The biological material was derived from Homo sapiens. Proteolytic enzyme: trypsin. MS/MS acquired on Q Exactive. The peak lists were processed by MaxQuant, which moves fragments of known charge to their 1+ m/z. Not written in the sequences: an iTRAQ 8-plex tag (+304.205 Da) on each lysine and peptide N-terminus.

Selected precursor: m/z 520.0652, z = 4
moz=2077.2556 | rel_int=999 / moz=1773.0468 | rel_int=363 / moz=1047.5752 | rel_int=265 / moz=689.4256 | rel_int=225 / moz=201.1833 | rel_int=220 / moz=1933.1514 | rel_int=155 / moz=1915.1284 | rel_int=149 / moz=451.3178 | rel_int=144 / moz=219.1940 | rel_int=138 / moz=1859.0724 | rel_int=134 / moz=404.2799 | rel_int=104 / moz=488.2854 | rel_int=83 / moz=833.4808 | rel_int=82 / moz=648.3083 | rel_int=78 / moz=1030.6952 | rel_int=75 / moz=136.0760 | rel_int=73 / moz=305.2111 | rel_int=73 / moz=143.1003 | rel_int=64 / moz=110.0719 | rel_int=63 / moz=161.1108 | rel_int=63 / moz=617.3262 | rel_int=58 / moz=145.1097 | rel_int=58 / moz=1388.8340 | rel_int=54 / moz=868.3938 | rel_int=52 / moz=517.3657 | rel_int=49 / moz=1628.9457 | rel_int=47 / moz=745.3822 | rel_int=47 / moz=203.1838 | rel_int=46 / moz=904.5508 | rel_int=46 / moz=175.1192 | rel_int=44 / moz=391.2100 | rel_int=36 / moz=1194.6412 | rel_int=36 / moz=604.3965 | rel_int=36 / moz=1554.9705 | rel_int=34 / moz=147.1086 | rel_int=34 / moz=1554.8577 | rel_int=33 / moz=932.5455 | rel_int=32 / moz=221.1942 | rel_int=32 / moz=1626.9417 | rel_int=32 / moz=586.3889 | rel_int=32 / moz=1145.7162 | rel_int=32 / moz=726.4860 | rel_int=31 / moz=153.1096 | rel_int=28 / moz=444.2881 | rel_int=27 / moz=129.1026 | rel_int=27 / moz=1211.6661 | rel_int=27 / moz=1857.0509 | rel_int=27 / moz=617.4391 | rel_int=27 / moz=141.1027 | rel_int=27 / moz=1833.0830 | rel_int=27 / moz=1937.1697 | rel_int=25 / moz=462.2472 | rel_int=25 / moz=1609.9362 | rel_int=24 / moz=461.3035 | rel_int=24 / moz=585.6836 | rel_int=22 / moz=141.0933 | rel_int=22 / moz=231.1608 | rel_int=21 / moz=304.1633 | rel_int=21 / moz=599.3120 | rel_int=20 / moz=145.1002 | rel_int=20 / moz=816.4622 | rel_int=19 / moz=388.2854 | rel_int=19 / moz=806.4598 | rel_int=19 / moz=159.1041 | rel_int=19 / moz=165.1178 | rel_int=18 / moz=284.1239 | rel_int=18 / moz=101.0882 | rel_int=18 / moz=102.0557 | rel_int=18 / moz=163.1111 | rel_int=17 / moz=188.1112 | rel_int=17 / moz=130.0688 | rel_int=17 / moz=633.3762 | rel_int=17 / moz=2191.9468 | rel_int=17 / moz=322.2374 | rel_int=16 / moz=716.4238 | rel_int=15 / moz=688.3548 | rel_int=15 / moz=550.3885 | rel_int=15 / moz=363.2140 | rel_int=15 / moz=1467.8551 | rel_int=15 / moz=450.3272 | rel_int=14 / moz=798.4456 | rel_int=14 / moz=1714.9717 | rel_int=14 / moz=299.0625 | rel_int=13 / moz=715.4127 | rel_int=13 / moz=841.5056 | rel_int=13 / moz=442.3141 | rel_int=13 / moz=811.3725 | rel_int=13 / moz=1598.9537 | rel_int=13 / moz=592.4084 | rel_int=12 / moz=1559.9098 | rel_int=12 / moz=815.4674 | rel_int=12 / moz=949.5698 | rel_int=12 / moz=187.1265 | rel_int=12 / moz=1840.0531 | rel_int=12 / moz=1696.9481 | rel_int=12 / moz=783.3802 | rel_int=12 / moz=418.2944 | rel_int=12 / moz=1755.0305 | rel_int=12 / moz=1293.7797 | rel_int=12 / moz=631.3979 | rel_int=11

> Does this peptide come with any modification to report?
No, none to report.

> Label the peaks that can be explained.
{"y1 +K": 451.3178, "y2(2+) +K": 442.3141, "y3 +F": 1030.6952, "y4 +D": 1145.7162, "y7 +GSV": 1388.8340, "b1(2+) +R": 231.1608, "b3 +LD": 689.4256, "b5 +GS": 833.4808, "b6 +V": 932.5455, "b7 +D": 1047.5752, "b8 +F": 1194.6412, "b9 +K": 1626.9417, "y9-18": 1598.9537, "b5-18": 815.4674, "b5-17": 816.4622, "a6": 904.5508, "p": 2077.2556, "intact tag": 305.2111}

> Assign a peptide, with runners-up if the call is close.
RLDGSVDFKK (99%)

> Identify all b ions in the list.
b1, b3, b5, b6, b7, b8 and b9.

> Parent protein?
Fibrinogen gamma chain (FGG, P02679), residues 223 to 232.

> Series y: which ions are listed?
y1, y2, y3, y4 and y7.